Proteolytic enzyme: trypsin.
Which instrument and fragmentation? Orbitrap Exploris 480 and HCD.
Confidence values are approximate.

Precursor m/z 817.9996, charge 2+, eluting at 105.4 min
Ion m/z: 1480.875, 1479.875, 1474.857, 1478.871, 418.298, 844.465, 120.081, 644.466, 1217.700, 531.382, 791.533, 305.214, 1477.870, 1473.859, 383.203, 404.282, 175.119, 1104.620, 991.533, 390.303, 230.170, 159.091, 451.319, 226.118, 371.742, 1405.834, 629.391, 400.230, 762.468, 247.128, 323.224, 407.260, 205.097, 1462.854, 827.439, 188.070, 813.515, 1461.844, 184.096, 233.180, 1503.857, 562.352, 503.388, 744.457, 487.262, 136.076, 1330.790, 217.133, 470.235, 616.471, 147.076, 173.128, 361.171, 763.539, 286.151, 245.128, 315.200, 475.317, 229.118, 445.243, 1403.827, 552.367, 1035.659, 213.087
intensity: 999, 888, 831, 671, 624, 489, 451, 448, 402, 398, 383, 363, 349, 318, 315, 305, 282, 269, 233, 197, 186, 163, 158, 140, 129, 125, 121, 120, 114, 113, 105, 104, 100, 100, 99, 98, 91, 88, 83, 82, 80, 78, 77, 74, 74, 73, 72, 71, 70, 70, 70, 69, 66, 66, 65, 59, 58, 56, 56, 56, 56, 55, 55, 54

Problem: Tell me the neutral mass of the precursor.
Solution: Take the m/z, subtract 1.00728, multiply what remains by 2, and you get 1633.985 Da.

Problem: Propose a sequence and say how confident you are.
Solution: {"(tmtpro)-LLLFPFLSPQR": "near certain, 99%"}

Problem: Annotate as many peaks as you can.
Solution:
y_1: 175.12
y_3: 400.23
y_4: 487.26
y_7: 844.47
y_8: 991.53
y_9: 1104.62
y_10: 1217.70
b_1: 418.30
b_2: 531.38
b_3: 644.47
b_4: 791.53
b_6: 1035.66
y_2-NH3: 286.15
y_3-NH3: 383.20
y_4-NH3: 470.24
y_7-NH3: 827.44
a_1: 390.30
a_2: 503.39
a_3: 616.47
a_4: 763.54
PFLS internal: 445.24
imm(F): 120.08
whole tag: 305.21

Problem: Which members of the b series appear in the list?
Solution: b1, b2, b3, b4 and b6.

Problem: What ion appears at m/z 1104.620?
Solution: m/z: 1104.620 | Ion: y_9 | Description: the last 9 residues (LFPFLSPQR), charge 1+

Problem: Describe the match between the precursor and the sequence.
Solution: Calc. m/z 818.0013, error -2.1 ppm.

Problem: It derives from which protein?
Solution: Prostacyclin synthase (PTGIS, Q16647), residues 383 to 393.